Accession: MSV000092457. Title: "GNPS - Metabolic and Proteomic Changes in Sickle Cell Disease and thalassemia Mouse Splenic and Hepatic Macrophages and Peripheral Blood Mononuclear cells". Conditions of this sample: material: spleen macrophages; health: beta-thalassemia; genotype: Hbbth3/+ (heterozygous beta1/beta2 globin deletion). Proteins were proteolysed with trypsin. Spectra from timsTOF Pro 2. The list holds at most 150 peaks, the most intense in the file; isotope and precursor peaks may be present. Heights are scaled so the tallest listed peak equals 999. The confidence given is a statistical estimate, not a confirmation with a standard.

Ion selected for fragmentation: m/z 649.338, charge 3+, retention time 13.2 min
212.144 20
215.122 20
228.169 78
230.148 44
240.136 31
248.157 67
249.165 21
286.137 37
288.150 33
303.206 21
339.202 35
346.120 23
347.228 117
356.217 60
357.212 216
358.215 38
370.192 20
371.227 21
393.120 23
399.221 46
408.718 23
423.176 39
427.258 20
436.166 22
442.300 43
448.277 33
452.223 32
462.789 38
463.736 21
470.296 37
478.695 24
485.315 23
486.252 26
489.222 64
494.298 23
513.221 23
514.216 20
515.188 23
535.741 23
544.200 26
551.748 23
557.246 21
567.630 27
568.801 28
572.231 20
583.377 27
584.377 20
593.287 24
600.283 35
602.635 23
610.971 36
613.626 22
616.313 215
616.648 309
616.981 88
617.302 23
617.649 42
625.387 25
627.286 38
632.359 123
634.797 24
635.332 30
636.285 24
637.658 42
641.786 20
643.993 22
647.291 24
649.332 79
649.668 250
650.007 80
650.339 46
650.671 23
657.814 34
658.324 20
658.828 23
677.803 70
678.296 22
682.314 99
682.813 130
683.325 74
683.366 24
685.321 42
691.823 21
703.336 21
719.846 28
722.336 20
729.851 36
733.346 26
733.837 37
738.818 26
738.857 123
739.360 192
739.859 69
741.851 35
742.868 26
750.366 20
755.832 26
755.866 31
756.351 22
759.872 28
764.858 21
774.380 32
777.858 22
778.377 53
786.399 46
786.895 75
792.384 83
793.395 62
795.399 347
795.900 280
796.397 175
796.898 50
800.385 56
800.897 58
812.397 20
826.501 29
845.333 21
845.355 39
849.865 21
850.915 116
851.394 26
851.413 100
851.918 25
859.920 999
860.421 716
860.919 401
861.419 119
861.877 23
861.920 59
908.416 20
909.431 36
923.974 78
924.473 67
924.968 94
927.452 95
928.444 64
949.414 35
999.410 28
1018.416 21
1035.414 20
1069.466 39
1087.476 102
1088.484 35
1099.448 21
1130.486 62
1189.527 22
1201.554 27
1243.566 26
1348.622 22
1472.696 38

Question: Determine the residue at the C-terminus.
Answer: Lysine, K.

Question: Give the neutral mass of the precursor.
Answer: 1944.992 Da [(m/z − 1.00728) × 3].

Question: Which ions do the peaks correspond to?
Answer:
* 248.157 = y2 +TK
* 347.228 = y3 +V
* 448.277 = y4 +T
* 632.359 = y6 +PS
* 792.384 = y7 +C(+57.02)
* 682.314 = y12^2+
* 738.857 = y13^2+ +L
* 795.399 = y14^2+ +L
* 859.920 = y15^2+ +E
* 923.974 = y16^2+ +K
* 616.313 = y16^3+
* 228.169 = b2 +VK
* 357.212 = b3 +E
* 470.296 = b4 +L
* 583.377 = b5 +L
* 462.789 = b8^2+ +ANR
* 657.814 = b11^2+ +DDC(+57.02)
* 800.385 = b14^2+ +PST
* 230.148 = y2-H2O
* 774.380 = y7-H2O
* 729.851 = y13-H2O^2+
* 786.399 = y14-H2O^2+
* 786.895 = y14-NH3^2+
* 850.915 = y15-H2O^2+
* 851.394 = y15-NH3^2+
* 339.202 = b3-H2O
* 568.801 = b10-H2O^2+
* 442.300 = a4
* 649.332 = precursor^3+
* 286.137 = int. PST
* 356.217 = int. ELL
* 371.227 = int. KEL
* 486.252 = int. PSTVT
* 358.215 = b3 13C
* 584.377 = b5 13C
* 616.648 = y16^3+ 13C
* 616.981 = y16^3+ 13C2
* 682.813 = y12^2+ 13C
* 739.360 = y13^2+ 13C
* 739.859 = y13^2+ 13C2
* 795.900 = y14^2+ 13C
* 796.397 = y14^2+ 13C2
* 796.898 = y14^2+ 13C3
* 851.413 = y15-H2O^2+ 13C
* 851.918 = y15-H2O^2+ 13C2
* 860.421 = y15^2+ 13C
* 860.919 = y15^2+ 13C2
* 861.419 = y15^2+ 13C3
* 924.473 = y16^2+ 13C
* 924.968 = y16^2+ 13C2

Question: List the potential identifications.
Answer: VKELLANRDDC(+57.02)PSTVTK
Certainty: 0.99